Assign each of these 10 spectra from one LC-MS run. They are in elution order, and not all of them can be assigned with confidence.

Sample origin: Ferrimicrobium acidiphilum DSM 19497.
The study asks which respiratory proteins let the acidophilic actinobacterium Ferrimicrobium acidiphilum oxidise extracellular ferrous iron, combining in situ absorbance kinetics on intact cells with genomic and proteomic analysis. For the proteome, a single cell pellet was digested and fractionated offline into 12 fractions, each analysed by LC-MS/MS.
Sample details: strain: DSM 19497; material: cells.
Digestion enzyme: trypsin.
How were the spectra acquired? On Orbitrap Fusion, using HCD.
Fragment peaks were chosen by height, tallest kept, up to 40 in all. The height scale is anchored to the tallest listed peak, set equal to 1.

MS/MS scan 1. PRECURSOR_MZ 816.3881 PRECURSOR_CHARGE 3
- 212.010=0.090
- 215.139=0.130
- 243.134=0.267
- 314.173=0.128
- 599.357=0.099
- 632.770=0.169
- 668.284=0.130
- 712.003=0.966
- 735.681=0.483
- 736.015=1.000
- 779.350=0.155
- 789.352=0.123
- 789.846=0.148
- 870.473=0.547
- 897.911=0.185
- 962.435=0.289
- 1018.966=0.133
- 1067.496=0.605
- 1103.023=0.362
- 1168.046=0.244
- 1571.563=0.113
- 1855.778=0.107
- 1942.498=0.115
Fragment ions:
y5: 599.357
y8: 870.473
y16^2: 897.911
y17^2: 962.435
y18^2: 1018.966
y19^2: 1067.496
y19^3: 712.003
y20^2: 1103.023
y20^3: 735.681
b2: 243.134
b3: 314.173
b14^2: 789.352
a2: 215.139
y20^3 isotope: 736.015
b14^2 isotope: 789.846
Rank 1: IQ[+0.9840]APIQ[+0.9840]GHYAEHDDPSSPEVVR
Reliability: fairly high

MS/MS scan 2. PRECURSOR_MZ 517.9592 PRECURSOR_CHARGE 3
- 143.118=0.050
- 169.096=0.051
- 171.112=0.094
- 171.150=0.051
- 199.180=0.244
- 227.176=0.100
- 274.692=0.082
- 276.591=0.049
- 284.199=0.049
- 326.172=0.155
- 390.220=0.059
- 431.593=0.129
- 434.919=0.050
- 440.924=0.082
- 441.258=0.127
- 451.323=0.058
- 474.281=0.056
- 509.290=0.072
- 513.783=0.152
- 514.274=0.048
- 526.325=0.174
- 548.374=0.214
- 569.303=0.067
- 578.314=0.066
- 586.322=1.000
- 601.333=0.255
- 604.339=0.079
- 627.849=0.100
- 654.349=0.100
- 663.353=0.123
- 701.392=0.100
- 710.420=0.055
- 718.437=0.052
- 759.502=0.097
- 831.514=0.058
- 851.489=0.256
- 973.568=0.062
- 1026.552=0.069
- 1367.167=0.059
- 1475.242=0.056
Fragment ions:
y5: 604.339
y6: 701.392
y9: 1026.552
y9^2: 513.783
y12^2: 663.353
b2: 227.176
b3: 284.199
b5: 526.325
b8: 851.489
y5-H2O: 586.322
y10-H2O^2: 569.303
y12-H2O^2: 654.349
a2: 199.180
internal LG-CO: 143.118
internal LG: 171.112
internal PID: 326.172
Rank 1: LLGLEPIDPP[+15.9949]KSEK
Reliability: very low

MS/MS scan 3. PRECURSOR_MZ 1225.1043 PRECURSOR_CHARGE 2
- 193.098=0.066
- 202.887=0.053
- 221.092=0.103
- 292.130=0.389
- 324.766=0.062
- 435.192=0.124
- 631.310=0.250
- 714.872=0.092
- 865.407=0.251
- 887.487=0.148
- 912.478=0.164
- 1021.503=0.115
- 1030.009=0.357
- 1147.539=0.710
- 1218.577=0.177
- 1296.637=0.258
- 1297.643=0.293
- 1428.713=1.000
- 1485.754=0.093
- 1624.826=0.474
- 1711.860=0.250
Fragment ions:
y8: 865.407
y11: 1147.539
y12: 1218.577
y14: 1428.713
y16: 1624.826
y17: 1711.860
y20^2: 1030.009
b2: 221.092
b3: 292.130
b10: 1021.503
a2: 193.098
internal PSYSPV: 631.310
Rank 1: GYAVPSYSPVPLAPANP[+15.9949]FADANSK
Reliability: very low

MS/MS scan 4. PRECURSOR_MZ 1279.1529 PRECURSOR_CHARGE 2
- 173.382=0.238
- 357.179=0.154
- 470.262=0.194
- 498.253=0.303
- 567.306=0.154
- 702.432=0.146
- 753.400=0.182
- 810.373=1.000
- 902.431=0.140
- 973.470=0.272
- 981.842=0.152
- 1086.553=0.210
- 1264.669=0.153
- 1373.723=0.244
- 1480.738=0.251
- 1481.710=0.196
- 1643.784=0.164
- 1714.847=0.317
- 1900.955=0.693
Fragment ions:
y7: 902.431
y8: 973.470
y9: 1086.553
y17: 1900.955
Rank 1: ELLSDVPTTDLSSILAQ[+0.9840]QQVQDR
Reliability: very low
Competing matches: ELLSDVPTTDLSSILAQQQVQ[+0.9840]DR (very low); ELLSDVPTTDLSSILAQQQ[+0.9840]VQDR (very low); ELLSDVPTTDLSSILAQQ[+0.9840]QVQDR (very low)

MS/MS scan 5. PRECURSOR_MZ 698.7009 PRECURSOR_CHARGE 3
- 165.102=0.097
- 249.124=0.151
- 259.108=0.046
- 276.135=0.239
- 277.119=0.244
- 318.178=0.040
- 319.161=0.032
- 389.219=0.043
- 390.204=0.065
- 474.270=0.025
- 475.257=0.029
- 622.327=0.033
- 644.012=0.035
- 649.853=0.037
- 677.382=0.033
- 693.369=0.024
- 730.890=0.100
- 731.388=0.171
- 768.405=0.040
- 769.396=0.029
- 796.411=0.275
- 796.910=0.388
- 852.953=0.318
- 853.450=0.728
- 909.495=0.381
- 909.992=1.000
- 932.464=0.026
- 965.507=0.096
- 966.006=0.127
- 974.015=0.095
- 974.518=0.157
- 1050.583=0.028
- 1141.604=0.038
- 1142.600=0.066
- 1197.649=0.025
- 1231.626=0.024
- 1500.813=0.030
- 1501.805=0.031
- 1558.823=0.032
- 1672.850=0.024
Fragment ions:
y3: 319.161
y5: 475.257
y6: 622.327
y7: 769.396
y8: 932.464
y10: 1142.600
y11^2: 649.853
y12^2: 731.388
y13^2: 796.910
y14^2: 853.450
y15^2: 909.992
y16^2: 974.015
b2: 276.135
b3: 389.219
b6: 796.411
b16^2: 974.518
b2-NH3: 259.108
b16-H2O^2: 965.507
b16-NH3^2: 966.006
Rank 1: FQILMYRPLYFFGVGN[+0.9840]K
Reliability: fairly high

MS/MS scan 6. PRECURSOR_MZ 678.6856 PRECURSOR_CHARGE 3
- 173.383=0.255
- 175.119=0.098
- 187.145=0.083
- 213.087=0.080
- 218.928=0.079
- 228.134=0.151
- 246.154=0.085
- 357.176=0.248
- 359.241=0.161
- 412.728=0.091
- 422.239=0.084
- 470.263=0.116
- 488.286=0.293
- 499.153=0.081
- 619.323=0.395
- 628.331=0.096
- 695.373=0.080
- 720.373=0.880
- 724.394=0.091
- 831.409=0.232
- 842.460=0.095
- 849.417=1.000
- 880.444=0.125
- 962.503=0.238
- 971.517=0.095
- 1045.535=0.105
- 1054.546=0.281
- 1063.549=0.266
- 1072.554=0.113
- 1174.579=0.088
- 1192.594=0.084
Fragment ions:
y1: 175.119
y2: 246.154
y3: 359.241
y4: 488.286
y5: 619.323
y6: 720.373
y7: 849.417
y8: 962.503
y9: 1063.549
y10: 1192.594
b2: 228.134
b3: 357.176
b4: 470.263
b6: 628.331
b8: 842.460
b9: 971.517
b10: 1072.554
y7-H2O: 831.409
y9-H2O: 1045.535
y10-H2O: 1174.579
b7-NH3: 724.394
b10-H2O: 1054.546
Rank 1: LNQ[+0.9840]IGTLTETLETMELAR
Reliability: fairly high
Competing matches: LN[+0.9840]QIGTLTETLETMELAR (very low)

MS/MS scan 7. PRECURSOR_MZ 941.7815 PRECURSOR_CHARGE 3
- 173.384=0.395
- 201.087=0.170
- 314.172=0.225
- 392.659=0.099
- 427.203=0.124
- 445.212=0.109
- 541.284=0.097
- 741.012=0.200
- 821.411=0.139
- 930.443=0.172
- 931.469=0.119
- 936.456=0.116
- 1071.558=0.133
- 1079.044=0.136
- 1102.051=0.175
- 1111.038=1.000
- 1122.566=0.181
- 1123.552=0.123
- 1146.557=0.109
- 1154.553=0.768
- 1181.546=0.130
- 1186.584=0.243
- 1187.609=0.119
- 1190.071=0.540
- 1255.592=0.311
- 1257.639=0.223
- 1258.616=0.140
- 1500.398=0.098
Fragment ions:
y7: 821.411
y9: 1071.558
y10: 1186.584
y11: 1257.639
y16^2: 931.469
y19^2: 1111.038
y20^2: 1154.553
y21^2: 1190.071
y22^2: 1255.592
b2: 201.087
b3: 314.172
b4: 445.212
y19-CH4SO^2: 1079.044
y21-NH3^2: 1181.546
b4-H2O: 427.203
Rank 1: EALMASPFDFSELQAN[+0.9840]HILDM[+15.9949]TLGR
Reliability: fairly high

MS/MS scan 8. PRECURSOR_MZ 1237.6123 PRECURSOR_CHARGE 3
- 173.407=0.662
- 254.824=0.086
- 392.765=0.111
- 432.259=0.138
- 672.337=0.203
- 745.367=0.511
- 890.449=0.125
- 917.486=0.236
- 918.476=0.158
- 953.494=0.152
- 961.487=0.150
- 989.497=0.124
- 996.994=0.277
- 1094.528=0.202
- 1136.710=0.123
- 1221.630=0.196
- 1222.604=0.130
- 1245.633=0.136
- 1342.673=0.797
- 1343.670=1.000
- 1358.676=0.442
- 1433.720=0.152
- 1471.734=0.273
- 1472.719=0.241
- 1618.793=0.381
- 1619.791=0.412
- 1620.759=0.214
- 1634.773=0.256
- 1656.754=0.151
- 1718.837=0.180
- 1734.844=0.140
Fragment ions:
y4: 432.259
y8: 917.486
y12: 1343.670
y12^2: 672.337
y13: 1472.719
y14: 1619.791
y15: 1718.837
b10: 1221.630
b16^2: 961.487
b17^2: 996.994
y19-NH3^2: 1094.528
b8-H2O: 989.497
b13-NH3^2: 745.367
Rank 1: RLFNM[+15.9949]VETTILDGTQWAVFEPN[+0.9840]DVGLWEGVTR
Reliability: medium
Competing matches: RLFNM[+15.9949]VETTILDGTQWAVFEPNDVGLWEGVTR as its M+1 isotope (very low)

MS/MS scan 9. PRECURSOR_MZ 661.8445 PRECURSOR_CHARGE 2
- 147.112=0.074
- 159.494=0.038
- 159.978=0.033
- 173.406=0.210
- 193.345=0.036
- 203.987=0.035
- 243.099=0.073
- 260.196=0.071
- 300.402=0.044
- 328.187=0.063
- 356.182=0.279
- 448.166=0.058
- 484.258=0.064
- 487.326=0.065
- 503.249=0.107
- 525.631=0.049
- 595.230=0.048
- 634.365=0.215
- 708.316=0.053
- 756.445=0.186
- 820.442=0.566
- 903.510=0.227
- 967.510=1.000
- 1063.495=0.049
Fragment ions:
y1: 147.112
y2: 260.196
y4: 487.326
y5: 634.365
y6: 820.442
y7: 967.510
y7^2: 484.258
b2: 243.099
b3: 356.182
b4: 503.249
b8: 1063.495
y6-CH4SO: 756.445
y7-CH4SO: 903.510
a3: 328.187
internal WM[+15.9949]N: 448.166
Rank 1: [+27.9949]-DVIFWM[+15.9949]NLLK
Reliability: fairly high

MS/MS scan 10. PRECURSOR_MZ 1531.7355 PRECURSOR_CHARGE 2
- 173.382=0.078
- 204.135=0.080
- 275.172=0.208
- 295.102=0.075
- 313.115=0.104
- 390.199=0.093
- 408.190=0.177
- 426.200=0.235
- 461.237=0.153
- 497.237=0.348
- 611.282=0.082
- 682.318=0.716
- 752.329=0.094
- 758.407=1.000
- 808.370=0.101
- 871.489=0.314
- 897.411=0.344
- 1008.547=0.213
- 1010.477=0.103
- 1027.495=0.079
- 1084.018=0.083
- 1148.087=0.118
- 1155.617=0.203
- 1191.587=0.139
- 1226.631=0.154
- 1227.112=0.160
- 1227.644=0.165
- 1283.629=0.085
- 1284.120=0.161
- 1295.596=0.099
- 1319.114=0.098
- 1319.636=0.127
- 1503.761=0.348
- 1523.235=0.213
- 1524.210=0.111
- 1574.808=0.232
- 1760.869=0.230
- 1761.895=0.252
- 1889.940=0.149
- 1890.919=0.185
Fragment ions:
y2: 204.135
y3: 275.172
y4: 390.199
y5: 461.237
y8: 758.407
y9: 871.489
y10: 1008.547
y11: 1155.617
y15: 1503.761
y16: 1574.808
y17: 1760.869
y18: 1889.940
y25^2: 1283.629
b4: 313.115
b5: 426.200
b6: 497.237
b7: 611.282
b8: 682.318
b11: 897.411
b4-H2O: 295.102
b5-H2O: 408.190
b9-NH3: 752.329
p-NH3^2: 1523.235
y25^2 isotope: 1284.120
Rank 1: AN[-17.0265]GSIANASGALYEWAGGYAFHLPTVADAGK
Reliability: medium